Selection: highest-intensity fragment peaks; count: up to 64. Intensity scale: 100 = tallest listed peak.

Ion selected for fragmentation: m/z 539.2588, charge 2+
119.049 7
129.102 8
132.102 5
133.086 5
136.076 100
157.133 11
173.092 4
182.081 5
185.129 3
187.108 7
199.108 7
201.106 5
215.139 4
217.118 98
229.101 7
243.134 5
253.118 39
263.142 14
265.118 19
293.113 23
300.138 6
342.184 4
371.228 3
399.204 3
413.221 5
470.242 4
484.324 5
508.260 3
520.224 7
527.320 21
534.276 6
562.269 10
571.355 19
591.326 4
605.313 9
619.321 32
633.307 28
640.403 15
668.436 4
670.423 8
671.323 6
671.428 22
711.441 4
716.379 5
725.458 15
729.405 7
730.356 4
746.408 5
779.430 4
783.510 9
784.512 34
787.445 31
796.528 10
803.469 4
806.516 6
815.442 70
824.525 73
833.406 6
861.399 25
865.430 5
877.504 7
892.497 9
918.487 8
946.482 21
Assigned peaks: y2 +PT (217.118); b3 +APM (300.138); b4 +I (413.221); b5 +G (470.242); b6 +Y (633.307); b7 +P (730.356); b8 +M (861.399); y2-H2O (199.108); a6 (605.313); a8 (833.406); int. PMI (342.184); int. PMIG (399.204); int. PMIGY (562.269); Imm-Y (136.076)
Leading candidate: APMIGYPMPT
Reliability: almost certain, 99%
Runners-up: none close
Formula: C49H76N10O13S2
Theoretical neutral mass: 1076.5035 Da
Mass error: -0.4 ppm
Matched intensity: 32%
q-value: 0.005
Protein: Probable ATP-dependent RNA helicase DDX5 (DDX5, P17844)
Precursor neutral mass: 1076.503 Da
Residues whose order the peaks leave open: A1-M3, P9-T10

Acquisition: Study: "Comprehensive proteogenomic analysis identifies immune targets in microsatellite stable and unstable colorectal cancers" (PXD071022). Source organism: Homo sapiens. Experimental condition: material: primary tumor tissue (large intestine); clinical group: mucinous adenocarcinoma; extract: HLA class I peptides (W6/32 immunoprecipitation). The workflow contained no protease digestion step. Instrument used: Orbitrap Ascend.